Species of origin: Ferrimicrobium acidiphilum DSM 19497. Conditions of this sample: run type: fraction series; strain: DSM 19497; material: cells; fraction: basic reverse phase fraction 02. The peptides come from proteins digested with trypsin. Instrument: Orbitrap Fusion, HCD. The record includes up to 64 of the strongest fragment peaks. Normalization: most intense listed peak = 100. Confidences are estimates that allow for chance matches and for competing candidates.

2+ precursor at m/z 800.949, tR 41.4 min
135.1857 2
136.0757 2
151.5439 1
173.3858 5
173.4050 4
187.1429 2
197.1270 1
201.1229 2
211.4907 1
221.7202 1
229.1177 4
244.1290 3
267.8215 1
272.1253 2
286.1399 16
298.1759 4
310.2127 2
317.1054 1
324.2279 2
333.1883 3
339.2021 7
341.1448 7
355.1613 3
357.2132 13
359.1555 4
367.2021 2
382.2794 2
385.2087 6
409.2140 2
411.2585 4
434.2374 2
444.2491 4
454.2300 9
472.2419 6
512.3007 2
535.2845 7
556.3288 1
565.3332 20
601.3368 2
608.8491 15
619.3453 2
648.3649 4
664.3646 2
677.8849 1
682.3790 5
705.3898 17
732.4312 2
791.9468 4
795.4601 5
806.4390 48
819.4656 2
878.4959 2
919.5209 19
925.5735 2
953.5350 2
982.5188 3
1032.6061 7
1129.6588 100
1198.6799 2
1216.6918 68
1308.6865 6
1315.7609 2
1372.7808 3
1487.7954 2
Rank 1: IDGVSPLITGLTTGTR - 0.99
PTMs: none | Chemical formula: C69H121N19O24 | Intensity explained: 86% | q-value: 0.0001 | Species: Ferrimicrobium acidiphilum | Precursor neutral mass: 1599.883 Da | Order not fixed by the main ion series: G14-R16
Explained peaks:
- a2, 201.12
- b2, 229.12
- internal GVS, 244.13
- internal DGV, 272.13
- b3, 286.14
- internal SPL, 298.18
- internal PLI, 324.23
- y3, 333.19
- a4, 357.21
- internal DGVS, 359.16
- b4-H2O, 367.20
- b4, 385.21
- internal SPLI, 411.26
- y4, 434.24
- a5, 444.25
- b5-H2O, 454.23
- b5, 472.24
- y5, 535.28
- y11-H2O 2+, 556.33
- y11 2+, 565.33
- y12 2+, 608.85
- y6, 648.36
- b7-H2O, 664.36
- y14-H2O 2+, 677.88
- b7, 682.38
- y7, 705.39
- p-H2O 2+, 791.95
- b8, 795.46
- y8, 806.44
- b9-H2O, 878.50
- y9, 919.52
- b10, 953.54
- y10, 1032.61
- y11, 1129.66
- y12-H2O, 1198.68
- y12, 1216.69
- y13, 1315.76
- y14, 1372.78
- y15, 1487.80